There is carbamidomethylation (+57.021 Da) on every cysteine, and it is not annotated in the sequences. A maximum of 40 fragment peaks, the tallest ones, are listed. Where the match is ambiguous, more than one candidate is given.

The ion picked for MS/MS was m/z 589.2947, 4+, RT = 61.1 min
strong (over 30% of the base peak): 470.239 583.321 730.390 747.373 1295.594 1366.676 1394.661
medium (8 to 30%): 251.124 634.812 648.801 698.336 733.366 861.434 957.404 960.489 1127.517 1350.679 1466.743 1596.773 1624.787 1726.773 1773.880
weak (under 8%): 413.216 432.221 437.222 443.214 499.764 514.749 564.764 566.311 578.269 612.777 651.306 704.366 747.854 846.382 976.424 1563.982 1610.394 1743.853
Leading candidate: SVGQITAFDVAPAVVMFLGEHK and a calcium ion in place of two protons (+37.947 Da), position not fixed by the fragments
P(correct): 0.40
Annotation: b13+ 1295.59 | b14+ 1394.66 | a14+ 1366.68 | y6+ 730.39 | y5+ 583.32 | y4+ 470.24 | y7+ 861.43 | y8+ 960.49 | b11+ 1127.52 | b9+ 957.40 | a16+ 1596.77 | b16+ 1624.79 | y3+ 413.22

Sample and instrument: organism=Flavobacterium johnsoniae. The protease here was trypsin. Instrument for these spectra: timsTOF Pro.